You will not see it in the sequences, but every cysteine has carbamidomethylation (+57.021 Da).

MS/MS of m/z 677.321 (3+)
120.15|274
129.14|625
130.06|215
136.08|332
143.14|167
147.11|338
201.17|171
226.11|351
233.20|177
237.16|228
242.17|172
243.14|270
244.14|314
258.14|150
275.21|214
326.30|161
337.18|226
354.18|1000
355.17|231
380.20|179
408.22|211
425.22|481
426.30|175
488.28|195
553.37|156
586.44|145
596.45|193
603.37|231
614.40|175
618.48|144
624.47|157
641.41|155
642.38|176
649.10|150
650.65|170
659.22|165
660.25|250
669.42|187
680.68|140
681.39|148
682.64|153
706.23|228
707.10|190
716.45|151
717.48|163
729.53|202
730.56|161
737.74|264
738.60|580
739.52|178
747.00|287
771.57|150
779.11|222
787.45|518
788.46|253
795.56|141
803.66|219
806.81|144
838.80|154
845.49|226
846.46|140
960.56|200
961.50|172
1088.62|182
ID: (-17.03)-QNQALQEM(+15.99)QDELDNVKK (confidence 0.99)
Modified residues: cyclisation to pyroglutamate on the N-terminus and oxidation on M8; Elemental formula: C83H136N24O33S; Matched intensity: 39%; Precursor neutral mass: 2028.941 Da
Identified fragments:
120.15|274 none
129.14|625 y1-18
130.06|215 none
136.08|332 none
143.14|167 none
147.11|338 y1
201.17|171 none
226.11|351 b2
233.20|177 none
237.16|228 none
242.17|172 none
243.14|270 none
244.14|314 none
258.14|150 none
275.21|214 y2
326.30|161 none
337.18|226 b3-17
354.18|1000 b3
355.17|231 b3+i
380.20|179 none
408.22|211 b4-17
425.22|481 b4
426.30|175 b4+i
488.28|195 y4
553.37|156 none
586.44|145 none
596.45|193 none
603.37|231 y5
614.40|175 none
618.48|144 y10(2+)
624.47|157 none
641.41|155 none
642.38|176 none
649.10|150 none
650.65|170 none
659.22|165 none
660.25|250 none
669.42|187 none
680.68|140 none
681.39|148 none
682.64|153 none
706.23|228 none
707.10|190 none
716.45|151 y6
717.48|163 none
729.53|202 none
730.56|161 none
737.74|264 none
738.60|580 none
739.52|178 none
747.00|287 y12(2+)
771.57|150 none
779.11|222 none
787.45|518 none
788.46|253 none
795.56|141 none
803.66|219 y13(2+)
806.81|144 none
838.80|154 none
845.49|226 y7
846.46|140 y7+i
960.56|200 y8
961.50|172 none
1088.62|182 y9

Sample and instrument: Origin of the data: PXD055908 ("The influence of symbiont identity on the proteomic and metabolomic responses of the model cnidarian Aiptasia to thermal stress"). The sample under study is from Exaiptasia diaphana. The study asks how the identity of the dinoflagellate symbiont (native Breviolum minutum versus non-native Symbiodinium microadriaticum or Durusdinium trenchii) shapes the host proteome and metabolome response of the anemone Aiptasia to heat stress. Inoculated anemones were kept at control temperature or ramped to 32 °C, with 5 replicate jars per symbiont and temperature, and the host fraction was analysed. Recorded for this sample: material: host tissue fraction (symbionts removed). Proteins were subjected to digestion with trypsin. The instrument was Orbitrap Fusion Lumos, and the fragmentation method was HCD. MS2 resolution: low (0.5 m/z tolerance).